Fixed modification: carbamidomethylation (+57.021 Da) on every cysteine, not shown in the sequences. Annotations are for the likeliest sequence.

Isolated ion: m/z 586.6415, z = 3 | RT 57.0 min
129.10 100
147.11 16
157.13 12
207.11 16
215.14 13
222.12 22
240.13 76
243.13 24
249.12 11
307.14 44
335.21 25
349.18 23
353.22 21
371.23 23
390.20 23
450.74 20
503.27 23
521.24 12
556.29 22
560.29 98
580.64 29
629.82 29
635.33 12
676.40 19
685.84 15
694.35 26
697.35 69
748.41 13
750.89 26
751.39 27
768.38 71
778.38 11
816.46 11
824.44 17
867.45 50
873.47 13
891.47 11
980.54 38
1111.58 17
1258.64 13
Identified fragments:
| m/z | ion |
|---|---|
| 129.10 | y1-H2O |
| 147.11 | y1 |
| 215.14 | internal LE-CO |
| 240.13 | b2-H2O |
| 243.13 | internal LE |
| 307.14 | y2 |
| 349.18 | y6^2 |
| 353.22 | b3-H2O |
| 371.23 | b3 |
| 390.20 | internal LEF |
| 503.27 | y4 |
| 521.24 | internal LEFM |
| 556.29 | y10^2 |
| 560.29 | y5 |
| 580.64 | prec-H2O^3 |
| 629.82 | y11^2 |
| 685.84 | y12-NH3^2 |
| 694.35 | y12^2 |
| 697.35 | y6 |
| 750.89 | y13^2 |
| 751.39 | y13^2 iso1 |
| 768.38 | y7 |
| 778.38 | b6 |
| 867.45 | y8 |
| 891.47 | b7 |
| 980.54 | y9 |
| 1111.58 | y10 |
| 1258.64 | y11 |
First choice: EKLEFMLVAHGPVCK
Probability: 99%
Chemical formula: C79H128N20O21S2
Error: +1.3 ppm
Bonds covered: 12 of 14
Protein: Fos-related antigen 2 (FOSL2, P15408)
Residues: 178-192
Taxon: Homo sapiens
Stretches of unproven order: E1-K2, P12-V13

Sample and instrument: Sample from Homo sapiens. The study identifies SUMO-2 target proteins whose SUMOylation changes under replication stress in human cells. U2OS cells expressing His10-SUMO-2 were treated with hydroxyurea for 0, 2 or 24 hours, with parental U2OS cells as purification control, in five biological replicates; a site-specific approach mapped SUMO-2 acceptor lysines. Recorded for this sample: strain: U2OS; treatment: hydroxyurea; time: 2 h; extract: His10-SUMO-2 conjugate purification (denaturing). Digestion of the proteins employed trypsin. The technique used to fragment the peptides was HCD.